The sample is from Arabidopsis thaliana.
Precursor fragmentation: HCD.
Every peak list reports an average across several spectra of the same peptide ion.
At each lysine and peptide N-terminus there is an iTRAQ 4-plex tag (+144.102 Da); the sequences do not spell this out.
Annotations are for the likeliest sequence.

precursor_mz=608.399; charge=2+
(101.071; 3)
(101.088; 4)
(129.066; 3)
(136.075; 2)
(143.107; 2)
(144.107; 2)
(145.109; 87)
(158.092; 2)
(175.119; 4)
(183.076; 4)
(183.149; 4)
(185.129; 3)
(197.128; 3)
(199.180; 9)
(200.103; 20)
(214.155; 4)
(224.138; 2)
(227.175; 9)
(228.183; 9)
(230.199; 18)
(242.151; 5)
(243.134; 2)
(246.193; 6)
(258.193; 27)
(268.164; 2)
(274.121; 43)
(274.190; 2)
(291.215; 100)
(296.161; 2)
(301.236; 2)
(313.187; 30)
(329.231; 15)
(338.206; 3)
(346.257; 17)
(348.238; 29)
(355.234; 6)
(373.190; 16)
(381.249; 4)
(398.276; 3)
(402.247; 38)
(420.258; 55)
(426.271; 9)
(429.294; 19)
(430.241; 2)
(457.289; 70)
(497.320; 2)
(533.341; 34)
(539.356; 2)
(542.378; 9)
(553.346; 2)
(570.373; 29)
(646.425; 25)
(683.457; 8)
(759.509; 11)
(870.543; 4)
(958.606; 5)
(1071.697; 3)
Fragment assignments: 291.215 = y1 | 420.258 = y2 | 533.341 = y3 | 646.425 = y4 | 759.509 = y5 | 958.606 = y7 | 258.193 = b1 | 329.231 = b2 | 457.289 = b3 | 570.373 = b4 | 683.457 = b5 | 274.190 = y1-NH3 | 402.247 = y2-H2O | 870.543 = y6-NH3 | 553.346 = b4-NH3 | 230.199 = a1 | 301.236 = a2 | 429.294 = a3 | 542.378 = a4 | 199.180 = internal LL-CO | 200.103 = internal AQ | 214.155 = internal QL-CO | 227.175 = internal LL | 242.151 = internal QL | 243.134 = internal IE | 313.187 = internal AQL | 355.234 = internal QLL | 426.271 = internal AQLL | 101.071 = Q immonium | 145.109 = tag ion
First choice: LAQLLIEK (80%) / IAQLIIEK (15%)
Leucine and isoleucine cannot be told apart here.